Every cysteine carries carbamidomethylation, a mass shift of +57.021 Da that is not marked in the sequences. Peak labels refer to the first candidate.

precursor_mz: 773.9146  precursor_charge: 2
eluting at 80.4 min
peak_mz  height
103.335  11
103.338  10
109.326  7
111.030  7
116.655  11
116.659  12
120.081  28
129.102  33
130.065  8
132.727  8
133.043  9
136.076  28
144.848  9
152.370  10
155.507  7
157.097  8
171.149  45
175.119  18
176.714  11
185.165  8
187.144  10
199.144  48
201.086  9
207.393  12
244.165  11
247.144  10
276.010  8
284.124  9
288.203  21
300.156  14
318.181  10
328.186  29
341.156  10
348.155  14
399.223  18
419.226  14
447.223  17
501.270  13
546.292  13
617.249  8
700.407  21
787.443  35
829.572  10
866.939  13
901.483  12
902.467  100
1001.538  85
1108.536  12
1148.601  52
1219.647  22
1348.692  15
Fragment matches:
175.119 → y1
288.203 → y2
700.407 → y7
787.443 → y8
902.467 → y9
1001.538 → y10
501.270 → y10 2+
1148.601 → y11
1219.647 → y12
1348.692 → y13
199.144 → b2
328.186 → b3
399.223 → b4
546.292 → b5
171.149 → a2
201.086 → internal EA
247.144 → internal FV
300.156 → internal VEA
318.181 → internal AFV
348.155 → internal EAF
447.223 → internal VEAF
120.081 → imm(F)
What it could be:
1. VVEAFVN[+0.9840]SGGNAILR: high
Mods: deamidation on N7 | Chemical formula: C68H111N19O22 | Calculated mass: 1545.8151 Da | Precursor error: -0.3 ppm | Bond coverage: 9 of 14 | Protein match: Protocadherin Fat 4 (FAT4, A0A2B4T2G2) | Residues: 3974-3988 | Protein's organism: Stylophora pistillata

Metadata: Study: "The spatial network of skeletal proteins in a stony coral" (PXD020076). The biological material was derived from Stylophora pistillata. Proteolysis: trypsin. The instrument was Q Exactive HF.